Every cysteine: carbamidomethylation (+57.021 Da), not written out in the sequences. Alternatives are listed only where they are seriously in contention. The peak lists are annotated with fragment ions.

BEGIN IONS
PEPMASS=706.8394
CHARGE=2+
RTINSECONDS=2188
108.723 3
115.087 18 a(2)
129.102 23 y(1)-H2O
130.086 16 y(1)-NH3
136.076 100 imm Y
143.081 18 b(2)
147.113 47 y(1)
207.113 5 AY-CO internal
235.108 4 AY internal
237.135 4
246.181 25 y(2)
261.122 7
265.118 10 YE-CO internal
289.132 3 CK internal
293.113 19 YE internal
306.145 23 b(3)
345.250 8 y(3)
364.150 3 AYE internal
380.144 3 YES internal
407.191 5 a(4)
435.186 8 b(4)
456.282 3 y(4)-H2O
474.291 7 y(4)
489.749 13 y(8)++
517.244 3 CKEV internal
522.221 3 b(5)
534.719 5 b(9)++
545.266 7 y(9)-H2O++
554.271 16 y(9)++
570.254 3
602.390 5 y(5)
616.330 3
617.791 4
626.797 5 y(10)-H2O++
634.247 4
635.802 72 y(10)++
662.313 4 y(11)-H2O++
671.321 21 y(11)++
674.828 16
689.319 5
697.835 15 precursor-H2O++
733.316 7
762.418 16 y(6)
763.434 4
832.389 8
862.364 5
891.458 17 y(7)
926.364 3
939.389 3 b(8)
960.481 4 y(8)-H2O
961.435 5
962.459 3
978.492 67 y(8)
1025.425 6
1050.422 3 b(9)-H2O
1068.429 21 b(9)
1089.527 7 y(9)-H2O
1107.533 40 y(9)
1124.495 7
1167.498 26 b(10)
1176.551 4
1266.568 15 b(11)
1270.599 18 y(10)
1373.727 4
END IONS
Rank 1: AAYESECKEVVK - 99%
PTMs: only the fixed ones
Formula: C60H97N15O22S
Monoisotopic mass: 1411.6653 Da
Bond coverage: 11 of 11
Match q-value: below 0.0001
Taxon: Bacteroides intestinalis
Neutral mass: 1411.664 Da

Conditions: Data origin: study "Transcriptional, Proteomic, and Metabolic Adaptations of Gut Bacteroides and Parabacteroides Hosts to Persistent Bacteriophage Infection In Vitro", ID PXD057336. The digesting enzyme was trypsin. Acquired on Orbitrap Exploris 480 with HCD.